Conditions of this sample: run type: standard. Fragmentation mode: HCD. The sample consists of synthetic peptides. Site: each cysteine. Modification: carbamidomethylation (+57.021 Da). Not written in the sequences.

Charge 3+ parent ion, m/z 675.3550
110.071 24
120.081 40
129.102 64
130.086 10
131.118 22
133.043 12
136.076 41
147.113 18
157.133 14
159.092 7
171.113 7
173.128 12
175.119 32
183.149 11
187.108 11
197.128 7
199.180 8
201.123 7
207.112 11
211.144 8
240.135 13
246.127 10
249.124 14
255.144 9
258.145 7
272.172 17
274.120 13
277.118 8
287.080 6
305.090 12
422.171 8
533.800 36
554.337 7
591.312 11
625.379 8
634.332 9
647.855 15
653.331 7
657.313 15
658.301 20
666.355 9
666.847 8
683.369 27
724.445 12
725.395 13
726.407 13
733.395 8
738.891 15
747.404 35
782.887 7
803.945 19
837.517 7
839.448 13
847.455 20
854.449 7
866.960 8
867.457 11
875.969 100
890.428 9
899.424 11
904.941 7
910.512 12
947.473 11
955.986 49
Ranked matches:
  ICGSLQALDTWRTHIPR (prob. 0.99)
Precursor mass error: +0.5 ppm
Share of listed intensity explained: 54%
Backbone bonds with an ion: 11 of 16
Measured neutral mass: 2023.043 Da
Peak identities:
* 110.071 = imm H
* 133.043 = imm C(cam)
* 159.092 = imm W
* 173.128 = int SL-CO
* 175.119 = y1
* 183.149 = int IP-CO
* 201.123 = int SL
* 211.144 = int IP
* 240.135 = int GSL-H2O
* 246.127 = a2
* 255.144 = y2-NH3
* 258.145 = int GSL
* 272.172 = y2
* 274.120 = b2
* 287.080 = int CGS-H2O
* 305.090 = int CGS
* 533.800 = y8++
* 591.312 = y9++
* 647.855 = y10++
* 683.369 = y11++
* 738.891 = y12-NH3++
* 747.404 = y12++
* 803.945 = y13++
* 847.455 = y14++
* 866.960 = y15-H2O++
* 867.457 = y15-NH3++
* 875.969 = y15++
* 947.473 = y16-NH3++
* 955.986 = y16++